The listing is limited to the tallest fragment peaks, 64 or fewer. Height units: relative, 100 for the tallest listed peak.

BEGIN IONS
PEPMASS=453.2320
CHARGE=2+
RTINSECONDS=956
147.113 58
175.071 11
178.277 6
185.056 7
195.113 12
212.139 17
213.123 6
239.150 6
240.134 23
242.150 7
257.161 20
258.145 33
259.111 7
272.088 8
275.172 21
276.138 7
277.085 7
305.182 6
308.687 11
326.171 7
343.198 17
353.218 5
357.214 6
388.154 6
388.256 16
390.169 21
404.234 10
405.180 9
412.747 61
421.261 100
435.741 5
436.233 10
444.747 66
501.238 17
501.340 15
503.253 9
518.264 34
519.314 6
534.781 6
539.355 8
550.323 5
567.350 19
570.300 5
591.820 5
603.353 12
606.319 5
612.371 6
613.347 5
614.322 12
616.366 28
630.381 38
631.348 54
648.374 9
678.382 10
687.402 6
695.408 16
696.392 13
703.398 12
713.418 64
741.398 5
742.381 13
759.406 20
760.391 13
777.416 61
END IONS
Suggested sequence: DSSPTLASK
Chance of being right: 90%
Modified residues: none
Molecular formula: C37H64N10O16
Theoretical neutral mass: 904.4502 Da
Backbone bonds with an ion: 5 of 8
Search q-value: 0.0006
From protein: Signal-induced proliferation-associated 1-like protein 1 (SIPA1L1, O43166)
Residues: 1732-1740
Species: Homo sapiens
Measured neutral mass: 904.449 Da
Matched peaks: 147.113 [y1] | 616.366 [y6] | 343.198 [y7-H2O²⁺] | 703.398 [y7] | 308.687 [y6²⁺] | 175.071 [a2] | 272.088 [b3-H2O] | 185.056 [b2-H2O] | 519.314 [y5] | 305.182 [y3]
Likely interfering peptide: KM[+15.9949]ELLQK (2+), giving 275.172 [y2] | 276.138 [b2] | 388.256 [y3] | 405.180 [b3] | 501.340 [y4] | 518.264 [b4] | 630.381 [y5] | 631.348 [b5] | 759.406 [b6] | 777.416 [y6]

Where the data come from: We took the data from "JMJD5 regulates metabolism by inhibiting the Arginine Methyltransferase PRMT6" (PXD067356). The study's record names Homo sapiens and Mus musculus. Conditions of this sample: genotype: JMJD5 catalytically dead mutant. Enzyme used for proteolysis: trypsin. Note that the data were acquired on Orbitrap Fusion Lumos with HCD fragmentation.